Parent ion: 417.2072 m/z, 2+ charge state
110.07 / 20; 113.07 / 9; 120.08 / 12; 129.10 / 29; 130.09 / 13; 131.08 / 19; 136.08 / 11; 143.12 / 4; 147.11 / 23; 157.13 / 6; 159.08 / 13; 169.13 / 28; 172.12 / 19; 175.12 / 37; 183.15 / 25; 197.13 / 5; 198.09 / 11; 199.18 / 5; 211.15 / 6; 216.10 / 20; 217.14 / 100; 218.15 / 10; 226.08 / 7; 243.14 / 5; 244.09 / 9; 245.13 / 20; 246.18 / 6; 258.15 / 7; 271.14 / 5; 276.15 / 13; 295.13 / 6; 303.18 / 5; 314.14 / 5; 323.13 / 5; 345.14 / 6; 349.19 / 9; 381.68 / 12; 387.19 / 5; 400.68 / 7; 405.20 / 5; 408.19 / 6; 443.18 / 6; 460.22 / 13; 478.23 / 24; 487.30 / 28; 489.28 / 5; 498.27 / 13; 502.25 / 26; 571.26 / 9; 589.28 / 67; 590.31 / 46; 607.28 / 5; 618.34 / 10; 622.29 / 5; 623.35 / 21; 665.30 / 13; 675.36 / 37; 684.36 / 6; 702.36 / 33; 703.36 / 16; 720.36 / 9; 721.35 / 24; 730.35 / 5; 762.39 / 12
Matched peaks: 147.11 [y1+]; 276.15 [y2+]; 405.20 [y3+]; 502.25 [y4+]; 589.28 [y5+]; 702.36 [y6+]; 245.13 [b2+]; 129.10 [y1-H2O+]; 130.09 [y1-NH3+]; 258.15 [y2-H2O+]; 387.19 [y3-H2O+]; 217.14 [a2+]; 314.14 [internal-SPE]; 443.18 [internal-SPEE]
ID: MLSPEEK (confidence 99%)
Elemental formula: C35H60N8O13S
Theoretical neutral mass: 832.4001 Da
Precursor error: -0.2 ppm
Intensity explained: 35%
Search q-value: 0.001
Neutral mass: 832.400 Da
Order not shown by the fragments: none

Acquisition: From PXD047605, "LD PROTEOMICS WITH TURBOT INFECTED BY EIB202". The material is from Scophthalmus maximus. Sample details: material: liver lipid droplets; time: 48 hours post-injection; treatment: PBS injection (control). The protease here was trypsin. Run on Q Exactive HF, fragmented with HCD.